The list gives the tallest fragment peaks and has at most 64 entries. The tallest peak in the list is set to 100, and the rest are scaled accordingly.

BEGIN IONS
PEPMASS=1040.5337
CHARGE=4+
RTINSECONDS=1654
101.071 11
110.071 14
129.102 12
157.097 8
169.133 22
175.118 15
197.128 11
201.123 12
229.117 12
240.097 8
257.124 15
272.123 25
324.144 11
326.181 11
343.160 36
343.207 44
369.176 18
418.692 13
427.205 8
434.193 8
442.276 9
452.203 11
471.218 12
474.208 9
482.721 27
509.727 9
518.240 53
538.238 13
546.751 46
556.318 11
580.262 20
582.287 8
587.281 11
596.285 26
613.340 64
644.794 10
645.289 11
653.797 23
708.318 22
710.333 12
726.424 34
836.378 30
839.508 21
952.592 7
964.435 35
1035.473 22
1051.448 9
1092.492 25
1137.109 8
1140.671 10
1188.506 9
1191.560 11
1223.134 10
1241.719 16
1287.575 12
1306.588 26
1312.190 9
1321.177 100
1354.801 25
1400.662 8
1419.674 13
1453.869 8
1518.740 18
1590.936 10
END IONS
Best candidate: HWQQQQQAGVDLVPVGDFAWYDHVLTTSLLLGNVPAR [0.99]
Mods: none | Calculated monoisotopic mass: 4158.1075 Da | Precursor mass error: -0.4 ppm | Backbone bonds with an ion: 27 of 36 | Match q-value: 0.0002 | Observed mass: 4158.106 Da
Annotated peaks: 101.071 is imm(Q), 110.071 is imm(H), 129.102 is internal GV-CO, 157.097 is internal GV, 169.133 is internal VP-CO, 175.118 is y1, 197.128 is internal VP, 201.123 is internal SL, 229.117 is internal DL, 257.124 is internal QQ, 272.123 is internal GVD, 324.144 is b2, 326.181 is y3-NH3, 343.160 is internal AGVD, 343.207 is y3, 369.176 is internal PVGD, 418.692 is b6 2+, 434.193 is b3-H2O, 442.276 is y4, 452.203 is b3, 474.208 is b7-NH3 2+, 482.721 is b7 2+, 509.727 is b8-NH3 2+, 518.240 is b8 2+, 538.238 is b9-NH3 2+, 546.751 is b9 2+, 556.318 is y5, 580.262 is b4, 587.281 is b10-H2O 2+, 596.285 is b10 2+, 613.340 is y6, 644.794 is b11-H2O 2+, 645.289 is b11-NH3 2+, 653.797 is b11 2+, 708.318 is b5, 710.333 is b12 2+, 726.424 is y7, 836.378 is b6, 839.508 is y8, 952.592 is y9, 964.435 is b7, 1035.473 is b8, 1092.492 is b9, 1137.109 is y20 2+, 1140.671 is y11, 1191.560 is b10, 1223.134 is y22 2+, 1241.719 is y12, 1306.588 is b11, 1312.190 is y24-H2O 2+, 1321.177 is y24 2+, 1354.801 is y13, 1419.674 is b12, 1453.869 is y14, 1518.740 is b13, 1590.936 is y15

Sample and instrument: enzyme=trypsin. Instrument: Q Exactive HF, HCD.